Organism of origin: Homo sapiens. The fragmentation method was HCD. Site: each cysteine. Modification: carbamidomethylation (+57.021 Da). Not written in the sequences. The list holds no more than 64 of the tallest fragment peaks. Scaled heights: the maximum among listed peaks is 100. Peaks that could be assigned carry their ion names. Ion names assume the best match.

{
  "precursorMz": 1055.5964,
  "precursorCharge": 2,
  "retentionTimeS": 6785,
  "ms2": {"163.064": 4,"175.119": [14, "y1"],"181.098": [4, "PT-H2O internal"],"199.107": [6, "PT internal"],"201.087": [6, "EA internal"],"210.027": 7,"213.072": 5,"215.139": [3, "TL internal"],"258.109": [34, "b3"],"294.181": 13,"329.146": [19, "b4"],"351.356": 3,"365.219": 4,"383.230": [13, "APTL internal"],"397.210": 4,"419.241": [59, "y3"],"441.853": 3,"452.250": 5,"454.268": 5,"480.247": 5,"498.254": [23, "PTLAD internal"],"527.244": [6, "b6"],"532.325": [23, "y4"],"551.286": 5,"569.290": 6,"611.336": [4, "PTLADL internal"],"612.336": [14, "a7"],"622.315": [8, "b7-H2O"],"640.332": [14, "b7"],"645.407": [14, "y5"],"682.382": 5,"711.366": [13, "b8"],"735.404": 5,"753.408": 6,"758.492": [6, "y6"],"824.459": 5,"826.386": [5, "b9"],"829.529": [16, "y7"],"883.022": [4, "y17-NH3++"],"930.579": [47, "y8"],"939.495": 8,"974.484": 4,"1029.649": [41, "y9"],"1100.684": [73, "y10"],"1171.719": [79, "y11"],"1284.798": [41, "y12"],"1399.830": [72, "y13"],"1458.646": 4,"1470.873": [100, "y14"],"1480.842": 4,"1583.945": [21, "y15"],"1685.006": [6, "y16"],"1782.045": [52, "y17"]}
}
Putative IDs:
- AGEAPTLADLAAVTALLLPFR (prob. 0.99)
Modified residues: none | Chemical formula: C97H160N24O28 | Mass error: -2.4 ppm | Taxon: Homo sapiens | Measured neutral mass: 2109.178 Da | Residues the ladder does not order: A1-E3, P19-F20